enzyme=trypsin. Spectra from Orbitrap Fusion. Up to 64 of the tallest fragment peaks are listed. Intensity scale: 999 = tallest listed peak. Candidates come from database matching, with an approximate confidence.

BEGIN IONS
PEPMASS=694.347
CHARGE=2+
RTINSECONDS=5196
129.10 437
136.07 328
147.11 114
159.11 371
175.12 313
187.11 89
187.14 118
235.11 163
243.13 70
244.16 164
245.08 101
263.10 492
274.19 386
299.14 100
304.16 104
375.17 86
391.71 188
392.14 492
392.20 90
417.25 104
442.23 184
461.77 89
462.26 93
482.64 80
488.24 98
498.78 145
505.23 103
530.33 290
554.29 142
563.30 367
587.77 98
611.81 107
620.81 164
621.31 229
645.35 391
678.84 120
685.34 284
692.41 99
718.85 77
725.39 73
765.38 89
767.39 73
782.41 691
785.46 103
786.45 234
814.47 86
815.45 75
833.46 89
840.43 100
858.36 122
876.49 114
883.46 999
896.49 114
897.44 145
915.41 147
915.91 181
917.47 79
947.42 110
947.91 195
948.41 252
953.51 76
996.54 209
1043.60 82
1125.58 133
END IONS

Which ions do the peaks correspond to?
y1 175.12 | y2 304.16 | y3 417.25 | y4 530.33 | y5 645.35 | y6 782.41 | y6++ 391.71 | y7 883.46 | y7++ 442.23 | y8 996.54 | y8++ 498.78 | y9 1125.58 | y9++ 563.30 | y10++ 620.81 | b2 263.10 | b3 392.14 | b4 505.23 | b7 858.36 | y6-NH3 765.38 | y9-H2O++ 554.29 | y10-H2O++ 611.81 | a2 235.11 | precursor-H2O++ 685.34 | int EL 243.13 | int DE 245.08 | y10++ isotope 621.31

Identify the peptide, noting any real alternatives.
FDELTHDLIER [very high]